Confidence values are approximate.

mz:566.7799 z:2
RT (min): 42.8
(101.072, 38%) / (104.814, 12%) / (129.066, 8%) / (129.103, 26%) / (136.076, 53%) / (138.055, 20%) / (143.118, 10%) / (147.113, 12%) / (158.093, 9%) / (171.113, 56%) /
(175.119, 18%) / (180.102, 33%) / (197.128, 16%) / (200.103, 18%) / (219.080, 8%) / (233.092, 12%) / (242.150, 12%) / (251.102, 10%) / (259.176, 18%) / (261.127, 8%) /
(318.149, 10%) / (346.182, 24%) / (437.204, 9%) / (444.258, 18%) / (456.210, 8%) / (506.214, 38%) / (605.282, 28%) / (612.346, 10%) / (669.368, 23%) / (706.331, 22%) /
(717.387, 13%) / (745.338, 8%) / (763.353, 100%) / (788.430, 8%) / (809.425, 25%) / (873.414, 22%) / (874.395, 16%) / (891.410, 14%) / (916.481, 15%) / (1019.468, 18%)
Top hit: LGAQGTVC[+57.0215]GGGR - very high
PTMs: carbamidomethylation on C8; Chemical formula: C44H77N17O16S; Matched intensity: 52%; Backbone bonds with an ion: 9 of 11; Precursor neutral mass: 1131.545 Da; Order not shown by the fragments: none
Annotation:
101.072	imm(Q)
129.066	internal GA
143.118	a2
158.093	y1-NH3
171.113	b2
175.119	y1
200.103	internal AQ
242.150	b3
346.182	y4
437.204	y9-H2O++
506.214	y5
605.282	y6
706.331	y7
745.338	y8-H2O
763.353	y8
891.410	y9
1019.468	y11
Apparently also in the isolation window: IM[+15.9949]GM[+15.9949]GPAPATR (2+), giving b2 261.127, b3 318.149, y4 444.258, y6 612.346, y7 669.368

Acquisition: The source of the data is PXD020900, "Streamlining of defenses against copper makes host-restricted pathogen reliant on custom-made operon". Biological source: Bordetella bronchiseptica. The study examines how Bordetella species cope with copper excess. Bacteria grown in Stainer-Scholte medium with or without 2 mM CuSO4 were analysed by shotgun proteomics of soluble and insoluble fractions to find copper-induced proteins. The peptides come from proteins digested with trypsin. Data were collected on Q Exactive.